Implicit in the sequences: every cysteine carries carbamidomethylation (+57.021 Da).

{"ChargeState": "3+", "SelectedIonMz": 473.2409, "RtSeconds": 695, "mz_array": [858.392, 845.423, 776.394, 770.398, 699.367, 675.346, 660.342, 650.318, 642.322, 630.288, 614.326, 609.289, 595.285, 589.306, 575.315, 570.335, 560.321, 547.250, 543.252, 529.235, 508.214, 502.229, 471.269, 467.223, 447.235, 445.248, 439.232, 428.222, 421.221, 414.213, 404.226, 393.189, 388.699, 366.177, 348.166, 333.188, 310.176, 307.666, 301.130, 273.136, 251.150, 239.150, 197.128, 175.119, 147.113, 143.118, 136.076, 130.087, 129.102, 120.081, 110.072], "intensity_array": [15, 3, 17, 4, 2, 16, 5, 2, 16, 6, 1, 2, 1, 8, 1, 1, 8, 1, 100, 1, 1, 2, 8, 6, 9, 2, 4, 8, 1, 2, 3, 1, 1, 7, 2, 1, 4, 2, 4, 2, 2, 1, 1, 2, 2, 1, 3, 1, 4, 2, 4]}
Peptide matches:
1) VRGDDVTDLHYK 99%
PTMs: none; Formula: C61H96N18O21; Theoretical neutral mass: 1416.6997 Da; Precursor error: +0.8 ppm; Protein: Proteasome subunit beta (PPAR00522_LOCUS21067, A0A7S0YSK3); Residues: 246-257; Observed mass: 1416.701 Da
Labelled peaks:
imm H 110.072
b_2-NH3^2 120.081
y_1-H2O 129.102
y_1-NH3 130.087
imm Y 136.076
y_1 147.113
b_2-NH3 239.150
int LH 251.150
int HY-CO 273.136
int HY 301.130
y_2 310.176
int DLH 366.177
y_6^2 388.699
int LHY 414.213
b_4 428.222
y_3 447.235
int TDLH 467.223
b_5 543.252
y_4 560.321
a_6 614.326
b_6 642.322
y_5 675.346
y_6 776.394
b_8 858.392

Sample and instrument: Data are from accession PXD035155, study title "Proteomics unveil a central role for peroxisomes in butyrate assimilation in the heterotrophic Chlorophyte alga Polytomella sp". The sample comes from Polytomella sp. SAG 198.80. Conditions of this sample: strain: SAG 198.80; material: cells; medium: HBP medium with butyrate (1 gC/L); time: exponential growth phase. The proteins were cleaved with trypsin. MS/MS acquired on Q Exactive HF.